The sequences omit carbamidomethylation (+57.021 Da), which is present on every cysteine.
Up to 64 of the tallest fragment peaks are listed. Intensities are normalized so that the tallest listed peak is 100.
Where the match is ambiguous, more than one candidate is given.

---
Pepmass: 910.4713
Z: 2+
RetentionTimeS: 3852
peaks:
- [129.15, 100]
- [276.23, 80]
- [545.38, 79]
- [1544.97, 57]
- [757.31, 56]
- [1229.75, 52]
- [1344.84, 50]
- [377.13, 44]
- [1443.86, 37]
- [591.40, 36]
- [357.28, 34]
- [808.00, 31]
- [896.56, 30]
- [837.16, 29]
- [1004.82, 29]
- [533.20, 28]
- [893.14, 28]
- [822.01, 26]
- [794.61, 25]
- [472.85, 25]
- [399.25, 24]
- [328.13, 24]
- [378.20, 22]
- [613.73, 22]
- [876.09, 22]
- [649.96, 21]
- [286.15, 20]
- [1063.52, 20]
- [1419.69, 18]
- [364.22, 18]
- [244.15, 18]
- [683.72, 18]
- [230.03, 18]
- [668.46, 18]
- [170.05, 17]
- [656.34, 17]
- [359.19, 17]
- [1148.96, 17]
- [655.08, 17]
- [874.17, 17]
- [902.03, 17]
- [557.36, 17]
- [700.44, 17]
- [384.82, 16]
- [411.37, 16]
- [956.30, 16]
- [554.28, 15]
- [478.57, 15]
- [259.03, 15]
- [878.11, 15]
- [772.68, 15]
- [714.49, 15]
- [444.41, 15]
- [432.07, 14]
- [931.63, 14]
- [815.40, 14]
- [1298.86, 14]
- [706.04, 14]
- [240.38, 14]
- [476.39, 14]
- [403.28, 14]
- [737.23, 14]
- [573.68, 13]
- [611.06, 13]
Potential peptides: {"FKTVDGNWDLVGNNLK": "90%"}
Mods: none
Elemental formula: C82H126N22O25
Precursor error: +0.9 ppm
Intensity explained: 45%
Backbone bonds with an ion: 7 of 15
Order taken from the database: G6-D9, L10-V11, G12-K16
Matched peaks: y1-18 (129.15), b2-17 (259.03), b2 (276.23), y3-17 (357.28), b3-18 (359.19), b3 (377.13), b4 (476.39), y5 (545.38), b5 (591.40), y7 (757.31), y15^2 (837.16), b8-17 (931.63), b9 (1063.52), y11 (1229.75), y12 (1344.84), y13 (1443.86), y14 (1544.97)

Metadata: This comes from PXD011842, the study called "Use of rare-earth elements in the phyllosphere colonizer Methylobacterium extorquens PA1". Biological source: Methylorubrum extorquens PA1. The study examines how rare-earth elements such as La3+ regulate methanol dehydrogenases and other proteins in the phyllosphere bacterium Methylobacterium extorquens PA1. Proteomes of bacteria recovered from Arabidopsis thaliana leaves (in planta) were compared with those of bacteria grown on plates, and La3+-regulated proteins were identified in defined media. Recorded for this sample: strain: PA1; material: bacterial cells. Cleaved with trypsin. Instrument and fragmentation method: Orbitrap Fusion, HCD. Fragment m/z values are accurate only to about 0.5.